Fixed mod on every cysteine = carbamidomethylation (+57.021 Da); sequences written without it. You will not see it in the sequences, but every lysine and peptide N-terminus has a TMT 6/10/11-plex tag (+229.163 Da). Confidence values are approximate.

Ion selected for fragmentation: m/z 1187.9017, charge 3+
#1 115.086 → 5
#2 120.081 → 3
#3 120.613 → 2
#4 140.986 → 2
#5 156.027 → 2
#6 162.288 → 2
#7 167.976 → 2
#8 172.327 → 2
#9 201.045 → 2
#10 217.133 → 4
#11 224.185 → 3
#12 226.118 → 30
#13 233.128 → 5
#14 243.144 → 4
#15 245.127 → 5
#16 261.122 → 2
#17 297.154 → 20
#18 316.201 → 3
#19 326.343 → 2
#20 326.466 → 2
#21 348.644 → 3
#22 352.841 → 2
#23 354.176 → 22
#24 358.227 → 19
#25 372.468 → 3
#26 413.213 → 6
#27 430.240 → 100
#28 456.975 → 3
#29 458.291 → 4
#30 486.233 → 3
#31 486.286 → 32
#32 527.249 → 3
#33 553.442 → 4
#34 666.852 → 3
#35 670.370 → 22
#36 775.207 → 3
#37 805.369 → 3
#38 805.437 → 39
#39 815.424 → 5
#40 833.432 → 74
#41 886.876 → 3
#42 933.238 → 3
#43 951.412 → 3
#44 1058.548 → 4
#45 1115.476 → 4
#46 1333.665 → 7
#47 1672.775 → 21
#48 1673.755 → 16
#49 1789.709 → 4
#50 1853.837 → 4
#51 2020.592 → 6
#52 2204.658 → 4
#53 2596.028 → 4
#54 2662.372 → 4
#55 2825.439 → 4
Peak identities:
y4	430.24
y8	951.41
b1	358.23
b2	486.29
b4	670.37
b5	833.43
b7	1058.55
b9	1333.67
y4-NH3	413.21
y16-H2O	1853.84
b5-H2O	815.42
a2	458.29
a5	805.44
int. FP-CO	217.13
int. QP	226.12
int. YP-CO	233.13
int. FP	245.13
int. YP	261.12
int. PQA	297.15
int. PQQ	354.18
int. PYPQ	486.23
imm F	120.08
Leading candidate: QQPSYPQQFPYPQAPFVSQYENYDPASR - strong
PTMs: only the fixed ones | Monoisotopic mass: 3560.6840 Da | Bonds covered: 8 of 27 | Taxon: Homo sapiens

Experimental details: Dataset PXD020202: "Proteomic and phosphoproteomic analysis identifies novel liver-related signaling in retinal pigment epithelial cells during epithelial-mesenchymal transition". Material from Homo sapiens was analysed. The sample: strain: hiPSC-derived retinal pigment epithelium (from IMR-90 fibroblast iPSCs); material: cells. Protease used: trypsin. MS used: Q Exactive. The peak lists were processed by MaxQuant, which moves fragments of known charge to their 1+ m/z.